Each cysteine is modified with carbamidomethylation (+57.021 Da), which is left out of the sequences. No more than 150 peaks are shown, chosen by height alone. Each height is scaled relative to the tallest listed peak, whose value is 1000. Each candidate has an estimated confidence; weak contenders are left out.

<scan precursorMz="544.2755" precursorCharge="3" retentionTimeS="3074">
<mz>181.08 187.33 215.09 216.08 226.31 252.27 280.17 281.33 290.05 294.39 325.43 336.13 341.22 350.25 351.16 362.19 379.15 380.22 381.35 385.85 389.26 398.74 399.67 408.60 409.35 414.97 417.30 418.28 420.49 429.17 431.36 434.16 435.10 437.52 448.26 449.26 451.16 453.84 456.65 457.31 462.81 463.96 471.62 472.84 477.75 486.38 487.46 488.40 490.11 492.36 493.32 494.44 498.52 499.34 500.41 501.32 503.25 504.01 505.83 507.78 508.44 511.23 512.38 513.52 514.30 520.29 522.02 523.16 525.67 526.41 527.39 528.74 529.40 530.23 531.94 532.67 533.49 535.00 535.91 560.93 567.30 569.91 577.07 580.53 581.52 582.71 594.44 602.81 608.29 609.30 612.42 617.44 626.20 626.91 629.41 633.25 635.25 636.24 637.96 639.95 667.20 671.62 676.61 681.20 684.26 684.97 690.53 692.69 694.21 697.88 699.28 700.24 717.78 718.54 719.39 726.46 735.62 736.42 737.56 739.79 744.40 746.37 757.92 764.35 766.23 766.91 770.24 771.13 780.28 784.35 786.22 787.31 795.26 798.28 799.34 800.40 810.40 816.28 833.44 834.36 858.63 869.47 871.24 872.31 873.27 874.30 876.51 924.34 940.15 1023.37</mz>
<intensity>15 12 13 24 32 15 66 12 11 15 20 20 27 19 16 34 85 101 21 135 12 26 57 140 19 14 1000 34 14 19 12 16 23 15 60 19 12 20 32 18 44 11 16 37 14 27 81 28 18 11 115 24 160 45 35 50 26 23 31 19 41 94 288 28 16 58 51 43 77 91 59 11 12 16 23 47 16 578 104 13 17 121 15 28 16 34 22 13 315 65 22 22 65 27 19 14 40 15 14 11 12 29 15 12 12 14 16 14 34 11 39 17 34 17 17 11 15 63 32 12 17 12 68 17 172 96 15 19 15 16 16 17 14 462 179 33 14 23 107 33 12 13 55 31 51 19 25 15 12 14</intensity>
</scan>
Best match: VPDHWYPQDLQAR(+6.02) (confident, 99%)
Modifications: a heavy SILAC label on R13; Elemental formula: C68[13C]6H105N21O21; Calculated mass: 1629.7995 Da; Cleavages seen: 7 of 12; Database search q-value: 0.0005; Protein: Glutathione S-transferase theta-1 (Gstt1, Q64471); Position in protein: 80-92; Taxon: Mus musculus; Measured neutral mass: 1629.805 Da
Annotated peaks: y_3 (380.22) | y_4 (493.32) | y_5 (608.29) | y_6 (736.42) | y_7 (833.44) | y_7++ (417.30) | y_8++ (498.52) | y_12++ (766.23) | y_12+++ (511.23) | b_5 (635.25) | b_6 (798.28) | b_6++ (399.67) | b_7++ (448.26) | b_8++ (512.38) | b_9++ (569.91) | y_3-H2O (362.19) | y_3 13C (381.35) | y_4 13C (494.44) | y_5 13C (609.30) | b_5 13C (636.24) | y_6 13C (737.56) | b_6 13C (799.34) | y_7 13C (834.36)

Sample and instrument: Organism of origin: Mus musculus. Conditions of this sample: strain: TtT/GF; material: cultured cells; silac mix: vehicle (light) and SB431542 TGFβ receptor I inhibitor (heavy); fraction: fraction 8. Peptides were produced with trypsin as the protease. Run on LTQ Orbitrap. The fragment scans are low resolution (about ±0.5 m/z).